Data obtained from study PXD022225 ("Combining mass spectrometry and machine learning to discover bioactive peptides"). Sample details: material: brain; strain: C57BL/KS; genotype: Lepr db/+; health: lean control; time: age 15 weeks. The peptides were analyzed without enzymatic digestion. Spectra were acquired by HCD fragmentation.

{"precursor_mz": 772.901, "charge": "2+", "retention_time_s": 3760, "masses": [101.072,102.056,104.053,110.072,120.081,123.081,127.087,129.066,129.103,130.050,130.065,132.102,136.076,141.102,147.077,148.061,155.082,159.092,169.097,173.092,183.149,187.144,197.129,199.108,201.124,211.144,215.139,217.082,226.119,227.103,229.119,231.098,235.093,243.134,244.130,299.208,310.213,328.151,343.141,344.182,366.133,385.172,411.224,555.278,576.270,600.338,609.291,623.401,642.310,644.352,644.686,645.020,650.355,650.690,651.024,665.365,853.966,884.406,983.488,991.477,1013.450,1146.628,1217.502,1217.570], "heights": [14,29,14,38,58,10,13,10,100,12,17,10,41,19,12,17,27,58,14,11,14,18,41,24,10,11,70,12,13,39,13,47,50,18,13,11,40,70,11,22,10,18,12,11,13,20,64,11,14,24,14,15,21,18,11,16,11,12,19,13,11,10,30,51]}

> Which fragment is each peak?
* 148.061 = y(1)
* 235.093 = y(2)
* 366.133 = y(3)
* 576.270 = y(5)
* 991.477 = y(9)
* 1217.570 = y(11)
* 609.291 = y(11) 2+
* 215.139 = b(2)
* 130.050 = y(1)-H2O
* 217.082 = y(2)-H2O
* 197.129 = b(2)-H2O
* 310.213 = b(3)-H2O
* 187.144 = a(2)
* 411.224 = int(IPEA)
* 555.278 = int(PEAEK)
* 642.310 = int(PEAEKS)
* 102.056 = immonium E
* 104.053 = immonium M

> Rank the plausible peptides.
LTIPEAEKSPLMSE
Confidence: high, 99%
Likely co-fragmented peptide: SSWWTHVEM[Oxidation]GPPD (2+), giving y(2) 231.098, y(3) 328.151, y(4) 385.172, b(7) 884.406, b(8) 1013.450, b(10) 1217.502